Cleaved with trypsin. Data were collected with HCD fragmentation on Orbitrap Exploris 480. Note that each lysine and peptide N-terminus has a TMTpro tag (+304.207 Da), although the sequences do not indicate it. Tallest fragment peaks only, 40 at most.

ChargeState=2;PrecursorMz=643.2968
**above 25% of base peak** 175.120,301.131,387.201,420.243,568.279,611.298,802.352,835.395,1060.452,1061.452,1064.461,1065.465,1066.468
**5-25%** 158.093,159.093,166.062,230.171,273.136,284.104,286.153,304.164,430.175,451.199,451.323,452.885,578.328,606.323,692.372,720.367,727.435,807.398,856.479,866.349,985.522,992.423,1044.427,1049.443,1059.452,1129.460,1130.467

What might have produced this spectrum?
DWNDM(+15.99)ER (almost certain, 99%)

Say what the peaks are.
y1-NH3: 158.09
immonium W: 159.09
y1: 175.12
y2-H2O: 286.15
y2: 304.16
y3-CH4SO: 387.20
b1: 420.24
y3: 451.20
a2: 578.33
b2: 606.32
precursor-CH4SO++: 611.30
a3: 692.37
b3: 720.37
y6-CH4SO: 802.35
a4: 807.40
b4: 835.40
y6: 866.35

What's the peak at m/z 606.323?
Peak at m/z 606.323, assigned b2: the first 2 residues (DW), charge 1+.

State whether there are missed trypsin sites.
Missed cleavages: none.